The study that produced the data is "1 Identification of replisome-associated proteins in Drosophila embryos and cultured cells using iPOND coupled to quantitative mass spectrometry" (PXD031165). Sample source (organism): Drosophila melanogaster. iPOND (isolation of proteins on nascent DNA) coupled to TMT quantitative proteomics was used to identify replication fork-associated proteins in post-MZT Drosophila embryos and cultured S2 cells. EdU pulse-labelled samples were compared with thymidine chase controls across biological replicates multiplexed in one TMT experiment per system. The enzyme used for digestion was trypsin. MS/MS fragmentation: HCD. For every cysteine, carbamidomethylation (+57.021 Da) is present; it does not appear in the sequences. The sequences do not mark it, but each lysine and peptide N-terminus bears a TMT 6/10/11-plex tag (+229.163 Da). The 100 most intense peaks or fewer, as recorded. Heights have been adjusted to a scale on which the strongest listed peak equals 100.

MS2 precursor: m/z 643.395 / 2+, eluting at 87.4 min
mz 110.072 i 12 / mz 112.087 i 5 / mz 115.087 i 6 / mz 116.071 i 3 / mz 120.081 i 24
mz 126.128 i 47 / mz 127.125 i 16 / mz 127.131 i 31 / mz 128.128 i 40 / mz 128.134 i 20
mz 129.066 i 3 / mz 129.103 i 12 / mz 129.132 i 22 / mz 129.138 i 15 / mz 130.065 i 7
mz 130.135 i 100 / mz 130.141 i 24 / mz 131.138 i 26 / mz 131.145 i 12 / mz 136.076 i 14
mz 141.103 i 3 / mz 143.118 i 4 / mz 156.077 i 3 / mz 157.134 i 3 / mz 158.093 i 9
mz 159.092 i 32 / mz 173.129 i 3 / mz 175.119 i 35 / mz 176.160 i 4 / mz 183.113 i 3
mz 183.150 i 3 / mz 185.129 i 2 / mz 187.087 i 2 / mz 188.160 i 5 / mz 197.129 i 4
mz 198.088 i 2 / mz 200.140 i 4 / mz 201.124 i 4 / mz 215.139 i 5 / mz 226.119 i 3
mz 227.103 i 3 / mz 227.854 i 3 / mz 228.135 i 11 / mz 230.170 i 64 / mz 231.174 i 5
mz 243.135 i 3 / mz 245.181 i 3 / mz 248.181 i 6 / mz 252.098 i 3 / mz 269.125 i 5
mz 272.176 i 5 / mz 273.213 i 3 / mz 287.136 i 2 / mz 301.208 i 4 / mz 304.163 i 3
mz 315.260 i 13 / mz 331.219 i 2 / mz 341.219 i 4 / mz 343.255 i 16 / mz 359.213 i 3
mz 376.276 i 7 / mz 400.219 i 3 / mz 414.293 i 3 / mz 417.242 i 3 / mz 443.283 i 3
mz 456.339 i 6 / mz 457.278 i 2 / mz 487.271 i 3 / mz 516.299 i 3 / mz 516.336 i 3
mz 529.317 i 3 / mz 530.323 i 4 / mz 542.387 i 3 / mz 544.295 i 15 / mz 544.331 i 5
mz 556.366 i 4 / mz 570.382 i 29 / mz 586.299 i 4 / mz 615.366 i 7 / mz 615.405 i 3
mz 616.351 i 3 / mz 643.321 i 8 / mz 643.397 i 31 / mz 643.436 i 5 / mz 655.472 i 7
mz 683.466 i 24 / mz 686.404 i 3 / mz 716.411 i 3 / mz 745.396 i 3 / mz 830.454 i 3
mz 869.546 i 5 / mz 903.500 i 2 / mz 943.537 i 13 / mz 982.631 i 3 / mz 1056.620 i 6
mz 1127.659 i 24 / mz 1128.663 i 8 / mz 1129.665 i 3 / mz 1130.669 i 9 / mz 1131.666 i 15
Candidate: ILNIWLER [0.99]
Modifications: only the fixed ones; Molecular formula: C58[13C]4H101N14[15N]O14; Explained intensity: 66%; Cleavages seen: 7 of 7; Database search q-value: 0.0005; Observed mass: 1284.775 Da; Residues the ladder does not order: none
Explained peaks: {"112.087": "immonium R-NH3", "126.128": "tag reporter", "127.125": "tag reporter", "127.131": "tag reporter", "128.128": "tag reporter", "128.134": "tag reporter", "129.132": "tag reporter", "129.138": "tag reporter", "130.135": "tag reporter", "130.141": "tag reporter", "131.138": "tag reporter", "131.145": "tag reporter", "158.093": "y1-NH3", "159.092": "immonium W", "175.119": "y1", "230.170": "whole tag", "231.174": "whole tag isotope", "287.136": "y2-NH3", "304.163": "y2", "315.260": "a1", "341.219": "internal LNI", "343.255": "b1", "400.219": "y3-NH3", "417.242": "y3", "456.339": "b2", "542.387": "a3", "570.382": "b3", "586.299": "y4-NH3", "643.397": "parent^2+", "655.472": "a4", "683.466": "b4", "716.411": "y5", "830.454": "y6", "869.546": "b5", "943.537": "y7", "982.631": "b6"}